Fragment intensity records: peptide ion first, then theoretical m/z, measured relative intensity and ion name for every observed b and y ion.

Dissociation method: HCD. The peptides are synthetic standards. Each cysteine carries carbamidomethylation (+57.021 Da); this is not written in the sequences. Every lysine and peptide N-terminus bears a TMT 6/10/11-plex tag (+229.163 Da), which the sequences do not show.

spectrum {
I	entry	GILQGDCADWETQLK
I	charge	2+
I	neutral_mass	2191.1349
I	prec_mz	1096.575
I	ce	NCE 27
m/z & Int. & Ion \\
287.192 & 160 & b1+ \\
376.276 & 999 & y1+ \\
400.276 & 613 & b2+ \\
489.360 & 440 & y2+ \\
513.360 & 599 & b3+ \\
617.418 & 240 & y3+ \\
641.418 & 599 & b4+ \\
698.440 & 133 & b5+ \\
718.466 & 493 & y4+ \\
813.467 & 786 & b6+ \\
840.398 & 13 & y12++ \\
847.509 & 160 & y5+ \\
896.940 & 27 & y13++ \\
973.497 & 107 & b7+ \\
1033.588 & 826 & y6+ \\
1044.535 & 120 & b8+ \\
1148.615 & 93 & y7+ \\
1159.562 & 666 & b9+ \\
1219.652 & 53 & y8+ \\
1345.641 & 67 & b10+ \\
1379.683 & 240 & y9+ \\
1474.683 & 93 & b11+ \\
1494.710 & 40 & y10+ \\
1551.731 & 133 & y11+ \\
1575.731 & 27 & b12+ \\
1679.790 & 27 & y12+ \\
1703.790 & 27 & b13+ \\
1792.874 & 40 & y13+ \\
1816.874 & 27 & b14+ \\
}

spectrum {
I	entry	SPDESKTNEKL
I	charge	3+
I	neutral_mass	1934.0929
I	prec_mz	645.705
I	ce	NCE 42
m/z & Int. & Ion \\
317.202 & 999 & b1+ \\
489.360 & 370 & y2+ \\
529.282 & 629 & b3+ \\
551.811 & 80 & b6++ \\
595.879 & 80 & y6++ \\
602.335 & 110 & b7++ \\
618.402 & 120 & y3+ \\
639.395 & 190 & y7++ \\
658.325 & 170 & b4+ \\
659.356 & 110 & b8++ \\
703.916 & 420 & y8++ \\
723.877 & 130 & b9++ \\
732.445 & 190 & y4+ \\
745.357 & 80 & b5+ \\
761.430 & 40 & y9++ \\
809.956 & 569 & y10++ \\
833.493 & 310 & y5+ \\
1102.615 & 30 & b6+ \\
1446.748 & 30 & b9+ \\
}

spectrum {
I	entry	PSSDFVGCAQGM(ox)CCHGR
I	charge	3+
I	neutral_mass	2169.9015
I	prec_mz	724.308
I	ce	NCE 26
m/z & Int. & Ion \\
175.119 & 160 & y1+ \\
232.140 & 480 & y2+ \\
345.134 & 80 & y5++ \\
369.199 & 280 & y3+ \\
447.162 & 360 & y7++ \\
511.192 & 200 & y8++ \\
529.230 & 200 & y4+ \\
546.710 & 280 & y9++ \\
616.314 & 440 & b4+ \\
626.726 & 240 & y10++ \\
655.236 & 400 & y11++ \\
689.261 & 240 & y5+ \\
704.771 & 120 & y12++ \\
763.382 & 999 & b5+ \\
778.305 & 120 & y13++ \\
862.451 & 679 & b6+ \\
893.318 & 719 & y7+ \\
919.472 & 519 & b7+ \\
970.391 & 120 & b15++ \\
1021.376 & 320 & y8+ \\
1079.503 & 160 & b8+ \\
1092.413 & 200 & y9+ \\
1150.540 & 160 & b9+ \\
1278.599 & 120 & b10+ \\
1309.465 & 120 & y11+ \\
}

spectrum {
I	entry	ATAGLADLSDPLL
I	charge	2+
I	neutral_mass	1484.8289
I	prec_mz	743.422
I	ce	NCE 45
m/z & Int. & Ion \\
132.102 & 20 & y1+ \\
245.186 & 190 & y2+ \\
301.207 & 310 & b1+ \\
342.239 & 130 & y3+ \\
402.255 & 330 & b2+ \\
473.292 & 270 & b3+ \\
530.314 & 999 & b4+ \\
643.398 & 609 & b5+ \\
714.435 & 230 & b6+ \\
829.462 & 829 & b7+ \\
942.546 & 60 & b8+ \\
1029.578 & 20 & b9+ \\
1144.605 & 60 & b10+ \\
}

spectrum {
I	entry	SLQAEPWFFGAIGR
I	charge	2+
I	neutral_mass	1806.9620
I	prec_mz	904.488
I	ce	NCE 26
m/z & Int. & Ion \\
175.119 & 100 & y1+ \\
232.140 & 80 & y2+ \\
317.202 & 240 & b1+ \\
345.224 & 50 & y3+ \\
416.262 & 20 & y4+ \\
430.286 & 300 & b2+ \\
473.283 & 90 & y5+ \\
558.345 & 350 & b3+ \\
620.352 & 80 & y6+ \\
629.382 & 240 & b4+ \\
758.425 & 999 & b5+ \\
767.420 & 70 & y7+ \\
855.477 & 30 & b6+ \\
953.499 & 20 & y8+ \\
1041.557 & 90 & b7+ \\
1050.552 & 709 & y9+ \\
1179.595 & 140 & y10+ \\
1188.625 & 70 & b8+ \\
1250.632 & 180 & y11+ \\
1378.690 & 130 & y12+ \\
1463.752 & 50 & b11+ \\
1491.774 & 90 & y13+ \\
1576.836 & 30 & b12+ \\
1633.858 & 20 & b13+ \\
}

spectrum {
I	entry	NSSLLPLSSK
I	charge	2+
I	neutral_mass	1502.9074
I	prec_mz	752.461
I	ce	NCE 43
m/z & Int. & Ion \\
344.213 & 310 & b1+ \\
376.276 & 280 & y1+ \\
431.245 & 310 & b2+ \\
463.308 & 240 & y2+ \\
518.277 & 999 & b3+ \\
550.340 & 390 & y3+ \\
631.361 & 919 & b4+ \\
663.424 & 100 & y4+ \\
744.445 & 569 & b5+ \\
760.477 & 969 & y5+ \\
841.498 & 20 & b6+ \\
873.561 & 160 & y6+ \\
954.582 & 40 & b7+ \\
986.645 & 40 & y7+ \\
1073.677 & 30 & y8+ \\
1160.709 & 20 & y9+ \\
}